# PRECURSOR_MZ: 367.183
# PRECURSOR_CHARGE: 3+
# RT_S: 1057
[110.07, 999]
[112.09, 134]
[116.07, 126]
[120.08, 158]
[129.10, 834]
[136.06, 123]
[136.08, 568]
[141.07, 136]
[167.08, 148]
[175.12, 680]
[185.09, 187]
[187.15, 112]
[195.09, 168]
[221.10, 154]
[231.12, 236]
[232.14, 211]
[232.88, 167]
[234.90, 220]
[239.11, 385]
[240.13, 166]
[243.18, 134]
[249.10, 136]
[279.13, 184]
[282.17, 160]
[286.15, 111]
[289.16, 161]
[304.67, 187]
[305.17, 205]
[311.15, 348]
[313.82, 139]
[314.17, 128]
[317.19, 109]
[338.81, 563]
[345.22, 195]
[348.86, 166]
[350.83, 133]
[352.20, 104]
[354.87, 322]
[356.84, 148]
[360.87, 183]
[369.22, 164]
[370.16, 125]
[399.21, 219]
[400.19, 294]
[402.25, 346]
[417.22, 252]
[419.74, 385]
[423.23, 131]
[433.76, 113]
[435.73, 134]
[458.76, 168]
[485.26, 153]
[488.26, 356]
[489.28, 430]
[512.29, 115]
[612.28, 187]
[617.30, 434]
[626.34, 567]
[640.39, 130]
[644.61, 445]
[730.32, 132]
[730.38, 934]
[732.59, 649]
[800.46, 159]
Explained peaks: {"175.12": "y1 +R", "289.16": "y2 +N", "417.22": "y3 +Q", "488.26": "y4 +A", "617.30": "y5 +E", "730.38": "y6 +L", "370.16": "b3 +MTH", "612.28": "b5 +LE", "399.21": "y3-18", "400.19": "y3-17", "314.17": "int(LEA)", "352.20": "int(THL)", "110.07": "imm H", "112.09": "imm R-17"}
Proposed sequence: MTHLEAQNR
Confidence: firm
Theoretical neutral mass: 1098.5240 Da
Bonds covered: 6 of 8
Stretches of unproven order: M1-H3

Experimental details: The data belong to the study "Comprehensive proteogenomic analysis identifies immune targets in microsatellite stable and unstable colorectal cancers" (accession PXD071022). Organism: Homo sapiens. Conditions of this sample: material: primary tumor tissue (colon); clinical group: colorectal adenocarcinoma; extract: HLA class I peptides (W6/32 immunoprecipitation). Measurement was carried out with no protease digestion. The instrument used was Orbitrap Ascend.